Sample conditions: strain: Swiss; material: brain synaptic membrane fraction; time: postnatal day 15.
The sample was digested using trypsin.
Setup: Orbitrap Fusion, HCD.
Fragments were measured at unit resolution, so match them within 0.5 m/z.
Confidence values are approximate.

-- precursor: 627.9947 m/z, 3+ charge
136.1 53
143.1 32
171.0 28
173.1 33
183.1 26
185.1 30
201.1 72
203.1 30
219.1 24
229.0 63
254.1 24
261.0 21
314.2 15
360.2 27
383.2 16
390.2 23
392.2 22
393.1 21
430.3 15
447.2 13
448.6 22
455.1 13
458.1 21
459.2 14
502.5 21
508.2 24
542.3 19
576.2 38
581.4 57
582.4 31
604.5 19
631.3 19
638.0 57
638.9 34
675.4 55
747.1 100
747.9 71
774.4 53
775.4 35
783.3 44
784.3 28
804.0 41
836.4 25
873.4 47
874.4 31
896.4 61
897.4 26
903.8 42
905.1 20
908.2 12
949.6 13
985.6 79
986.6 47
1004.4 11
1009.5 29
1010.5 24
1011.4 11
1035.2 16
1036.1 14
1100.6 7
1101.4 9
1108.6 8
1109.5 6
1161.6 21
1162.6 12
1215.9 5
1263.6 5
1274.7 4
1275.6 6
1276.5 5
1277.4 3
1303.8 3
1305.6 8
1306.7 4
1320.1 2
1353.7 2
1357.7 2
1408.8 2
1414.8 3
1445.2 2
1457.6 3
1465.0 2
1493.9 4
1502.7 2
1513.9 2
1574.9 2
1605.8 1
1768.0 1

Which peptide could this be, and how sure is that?
1. AHSSVDWLIVVVENDAK	0.99

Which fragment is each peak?
201.1 is y(2)-NH3, 896.4 is b(8), 675.4 is y(6), 774.4 is y(7), 873.4 is y(8), 783.3 is b(7), 576.2 is y(5), 874.4 is y(8) M+1, 1009.5 is b(9), 784.3 is b(7) M+1, 897.4 is b(8) M+1, 392.2 is b(7)^2, 448.6 is b(8)^2, 604.5 is b(11)^2, 383.2 is b(4), 447.2 is y(4), 1108.6 is b(10), 1109.5 is b(10) M+1, 1306.7 is b(12)

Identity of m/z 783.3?
The signal at m/z 783.3 corresponds to b(7), namely the first 7 residues (AHSSVDW), charge 1+.

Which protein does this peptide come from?
Trafficking protein particle complex subunit 10 (Trappc10, Q3TLI0), residues 117 to 133.

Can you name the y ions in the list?
y4, y5, y6, y7 and y8.

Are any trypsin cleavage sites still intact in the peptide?
Missed cleavages: none.